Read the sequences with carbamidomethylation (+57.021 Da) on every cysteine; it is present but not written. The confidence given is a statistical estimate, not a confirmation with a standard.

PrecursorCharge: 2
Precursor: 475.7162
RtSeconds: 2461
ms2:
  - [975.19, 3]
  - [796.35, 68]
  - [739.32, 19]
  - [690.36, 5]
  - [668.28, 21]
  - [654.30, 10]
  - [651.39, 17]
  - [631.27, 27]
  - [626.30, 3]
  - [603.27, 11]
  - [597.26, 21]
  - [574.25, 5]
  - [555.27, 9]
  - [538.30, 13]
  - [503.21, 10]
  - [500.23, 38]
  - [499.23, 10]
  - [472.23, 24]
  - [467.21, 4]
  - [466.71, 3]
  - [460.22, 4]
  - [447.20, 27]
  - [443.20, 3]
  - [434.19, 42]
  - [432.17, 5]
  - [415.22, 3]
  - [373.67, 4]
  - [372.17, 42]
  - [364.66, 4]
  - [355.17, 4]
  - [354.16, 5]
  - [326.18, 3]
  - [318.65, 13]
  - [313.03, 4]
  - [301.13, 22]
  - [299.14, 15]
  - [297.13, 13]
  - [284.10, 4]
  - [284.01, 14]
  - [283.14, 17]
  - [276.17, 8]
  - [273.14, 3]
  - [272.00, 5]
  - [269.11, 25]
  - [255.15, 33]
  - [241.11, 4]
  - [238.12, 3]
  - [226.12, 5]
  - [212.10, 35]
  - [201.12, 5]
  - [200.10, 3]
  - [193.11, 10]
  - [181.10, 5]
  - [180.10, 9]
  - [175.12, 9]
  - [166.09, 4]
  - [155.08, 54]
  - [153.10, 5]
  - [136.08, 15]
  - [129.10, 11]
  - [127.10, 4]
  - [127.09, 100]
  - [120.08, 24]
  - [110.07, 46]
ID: GPGAAYHMF
Confidence in the match: 99%
Other contenders: none found
Elemental formula: C44H59N11O11S
Theoretical neutral mass: 949.4116 Da
Precursor mass error: +6.5 ppm
Intensity explained: 71%
Backbone bonds with an ion: 8 of 8
Organism: Homo sapiens
Measured neutral mass: 949.418 Da
Stretches of unproven order: none
Peak identities: 110.07 [immonium H] | 120.08 [immonium F] | 127.09 [a2] | 136.08 [immonium Y] | 155.08 [b2] | 166.09 [y1] | 200.10 [int GAA] | 212.10 [b3] | 226.12 [int PGA] | 241.11 [int HM-CO] | 255.15 [a4] | 269.11 [int HM] | 273.14 [int YH-CO] | 283.14 [b4] | 297.13 [y2] | 301.13 [int YH] | 318.65 [b7-H2O++] | 372.17 [int AYH] | 432.17 [int YHM] | 434.19 [y3] | 443.20 [int AAYH] | 447.20 [y8++] | 460.22 [int PGAAY] | 466.71 [prec-H2O++] | 467.21 [prec-H2O++ isotope] | 499.23 [b6-H2O] | 503.21 [int AYHM] | 597.26 [y4] | 654.30 [b7] | 668.28 [y5] | 739.32 [y6] | 796.35 [y7]

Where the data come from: Sample: Homo sapiens. Fragmentation method: HCD.